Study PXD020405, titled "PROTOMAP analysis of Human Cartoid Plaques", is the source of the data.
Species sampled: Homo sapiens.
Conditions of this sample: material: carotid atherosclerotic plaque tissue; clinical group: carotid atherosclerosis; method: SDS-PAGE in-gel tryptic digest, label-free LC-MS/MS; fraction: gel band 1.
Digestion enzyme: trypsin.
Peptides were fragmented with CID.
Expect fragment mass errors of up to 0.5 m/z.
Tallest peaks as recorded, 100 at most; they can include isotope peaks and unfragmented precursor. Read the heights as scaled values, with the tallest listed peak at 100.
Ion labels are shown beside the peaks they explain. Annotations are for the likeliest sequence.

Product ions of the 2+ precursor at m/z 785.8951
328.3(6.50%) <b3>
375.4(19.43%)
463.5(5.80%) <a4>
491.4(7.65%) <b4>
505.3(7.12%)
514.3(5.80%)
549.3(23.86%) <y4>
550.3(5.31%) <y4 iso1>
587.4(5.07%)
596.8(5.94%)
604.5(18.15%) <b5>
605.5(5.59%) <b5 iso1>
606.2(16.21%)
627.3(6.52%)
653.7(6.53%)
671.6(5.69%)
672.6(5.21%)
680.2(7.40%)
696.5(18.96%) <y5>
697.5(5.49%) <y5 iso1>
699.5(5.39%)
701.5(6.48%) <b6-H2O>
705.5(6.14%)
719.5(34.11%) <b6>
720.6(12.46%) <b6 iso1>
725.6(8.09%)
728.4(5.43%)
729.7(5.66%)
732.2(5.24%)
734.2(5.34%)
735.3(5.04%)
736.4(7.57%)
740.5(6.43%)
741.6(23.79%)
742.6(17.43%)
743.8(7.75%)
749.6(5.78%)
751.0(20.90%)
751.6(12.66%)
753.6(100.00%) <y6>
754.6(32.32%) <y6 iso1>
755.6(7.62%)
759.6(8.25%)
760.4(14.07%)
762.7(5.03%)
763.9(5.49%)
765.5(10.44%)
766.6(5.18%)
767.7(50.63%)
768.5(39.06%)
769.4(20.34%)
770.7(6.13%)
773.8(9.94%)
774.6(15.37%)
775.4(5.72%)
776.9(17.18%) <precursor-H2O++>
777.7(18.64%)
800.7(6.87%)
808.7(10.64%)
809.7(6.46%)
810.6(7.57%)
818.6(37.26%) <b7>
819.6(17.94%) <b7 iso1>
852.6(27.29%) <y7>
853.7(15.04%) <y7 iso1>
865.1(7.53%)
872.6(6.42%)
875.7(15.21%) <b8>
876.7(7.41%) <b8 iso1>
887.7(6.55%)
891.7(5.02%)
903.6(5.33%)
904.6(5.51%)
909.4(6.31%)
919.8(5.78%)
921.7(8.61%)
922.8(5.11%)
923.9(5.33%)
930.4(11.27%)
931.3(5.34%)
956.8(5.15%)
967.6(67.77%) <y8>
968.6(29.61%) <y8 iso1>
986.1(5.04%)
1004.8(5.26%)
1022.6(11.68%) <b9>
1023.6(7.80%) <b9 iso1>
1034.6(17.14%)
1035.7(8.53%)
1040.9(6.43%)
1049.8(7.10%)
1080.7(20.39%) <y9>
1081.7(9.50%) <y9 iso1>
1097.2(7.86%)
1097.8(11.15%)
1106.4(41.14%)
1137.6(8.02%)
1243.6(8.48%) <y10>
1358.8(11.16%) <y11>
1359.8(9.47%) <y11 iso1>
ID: LVDYLDVGFD(+57.02)TTR, weak